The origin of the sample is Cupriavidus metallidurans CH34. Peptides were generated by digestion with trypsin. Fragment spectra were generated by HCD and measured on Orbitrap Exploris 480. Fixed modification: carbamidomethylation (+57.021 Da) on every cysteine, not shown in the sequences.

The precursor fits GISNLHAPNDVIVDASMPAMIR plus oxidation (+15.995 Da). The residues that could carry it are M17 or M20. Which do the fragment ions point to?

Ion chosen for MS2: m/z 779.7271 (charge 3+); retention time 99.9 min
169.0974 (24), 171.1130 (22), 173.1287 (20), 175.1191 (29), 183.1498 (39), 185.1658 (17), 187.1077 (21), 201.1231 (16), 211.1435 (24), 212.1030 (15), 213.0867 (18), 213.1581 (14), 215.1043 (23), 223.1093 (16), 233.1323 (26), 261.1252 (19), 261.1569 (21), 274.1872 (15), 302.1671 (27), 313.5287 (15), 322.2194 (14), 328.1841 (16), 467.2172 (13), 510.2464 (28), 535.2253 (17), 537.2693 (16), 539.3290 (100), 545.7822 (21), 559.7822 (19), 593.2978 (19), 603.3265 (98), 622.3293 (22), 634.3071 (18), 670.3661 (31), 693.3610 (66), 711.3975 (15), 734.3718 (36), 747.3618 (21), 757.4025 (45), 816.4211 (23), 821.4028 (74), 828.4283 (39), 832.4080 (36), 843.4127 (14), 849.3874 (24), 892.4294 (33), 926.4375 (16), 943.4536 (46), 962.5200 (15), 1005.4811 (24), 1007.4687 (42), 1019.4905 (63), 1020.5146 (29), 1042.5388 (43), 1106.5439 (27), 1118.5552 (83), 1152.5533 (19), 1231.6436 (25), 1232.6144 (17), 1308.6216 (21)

Looking at y5^2 at 302.1671 and y5 at 603.3265, the match is with M20, not with M17. The residue carrying it is M20: GISNLHAPNDVIVDASMPAM[+15.9949]IR.

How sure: 99%
Fragment ions: y1 +R at 175.1191, y5 at 603.3265, y5^2 at 302.1671, y6 +M at 734.3718, y7 +S at 821.4028, y8 +A at 892.4294, y9 +D at 1007.4687, y10 +V at 1106.5439, b2 +GI at 171.1130, b6 at 622.3293, b7 +A at 693.3610, b10 +PND at 1019.4905, b10^2 at 510.2464, b11 +V at 1118.5552, b11^2 at 559.7822, b12 +I at 1231.6436, y5-64 at 539.3290, y6-64 at 670.3661, y7-64 at 757.4025, y10-64 at 1042.5388, b19-17^2 at 943.4536, int(AP) at 169.0974, int(IS-28) at 173.1287, int(VI-28) at 185.1658, int(DV-28) at 187.1077, int(IS) at 201.1231, int(PN) at 212.1030, int(VI) at 213.1581, int(DV) at 215.1043, int(M[+15.9949]I-28) at 233.1323, int(M[+15.9949]I) at 261.1252, int(DVI) at 328.1841